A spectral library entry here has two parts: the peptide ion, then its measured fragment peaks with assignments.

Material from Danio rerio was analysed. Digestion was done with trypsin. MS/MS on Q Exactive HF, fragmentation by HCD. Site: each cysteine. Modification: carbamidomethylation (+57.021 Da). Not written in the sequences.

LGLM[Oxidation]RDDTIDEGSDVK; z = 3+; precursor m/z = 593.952
147.112/21 <y_1>
171.112/16 <b_2>
186.124/16
216.461/29
216.487/100
226.117/12
230.114/18
244.092/28
246.180/42 <y_2>
250.120/10
285.010/18
299.063/15
303.997/33
355.070/63
409.199/15 <b_7(2+)>
460.227/12
486.206/13
502.266/16
505.261/27 <y_5>
530.120/13
562.301/10
628.831/19
634.301/12 <y_6>
731.326/10 <y_7-18>
749.329/85 <y_7>
801.882/19 <y_15-64(2+)>
805.354/13
805.881/12
833.876/33 <y_15(2+)>
854.437/11 <b_8-64>
862.409/15 <y_8>
888.426/11
900.416/20 <b_8-18>
918.447/50
958.516/19
975.498/11
Chance of being right: 0.99